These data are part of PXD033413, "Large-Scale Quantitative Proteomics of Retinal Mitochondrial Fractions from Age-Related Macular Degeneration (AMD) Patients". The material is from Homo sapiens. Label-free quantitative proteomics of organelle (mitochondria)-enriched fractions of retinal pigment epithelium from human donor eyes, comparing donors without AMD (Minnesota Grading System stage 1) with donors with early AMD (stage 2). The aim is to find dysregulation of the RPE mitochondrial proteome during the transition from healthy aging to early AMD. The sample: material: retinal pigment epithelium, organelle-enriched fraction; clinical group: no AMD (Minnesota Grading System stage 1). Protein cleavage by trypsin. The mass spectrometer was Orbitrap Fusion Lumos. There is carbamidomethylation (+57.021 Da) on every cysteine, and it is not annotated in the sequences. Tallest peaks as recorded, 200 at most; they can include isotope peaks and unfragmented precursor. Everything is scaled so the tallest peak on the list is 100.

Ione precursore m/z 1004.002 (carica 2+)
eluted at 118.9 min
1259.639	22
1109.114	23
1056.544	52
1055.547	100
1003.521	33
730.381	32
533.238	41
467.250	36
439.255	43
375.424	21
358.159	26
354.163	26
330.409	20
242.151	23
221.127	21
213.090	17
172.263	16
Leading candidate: [-17.0265]-QELIEDLQPDINQNVQK
Reliability: 90%
Modifications: cyclisation to pyroglutamate on the N-terminus; Calculated monoisotopic mass: 2005.9956 Da; Cleavages seen: 4 of 16; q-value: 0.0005; Taxon: Homo sapiens; Residues whose order the peaks leave open: Q1-L3, E5-Q8, P9-I11, N12-K17
Marked peaks: 213.090 is a_2 | 242.151 is internal LQ | 354.163 is b_3 | 358.159 is internal IED | 439.255 is a_4 | 467.250 is b_4 | 730.381 is y_6 | 1055.547 is y_9 | 1056.544 is y_9 isotope | 1259.639 is b_11-H2O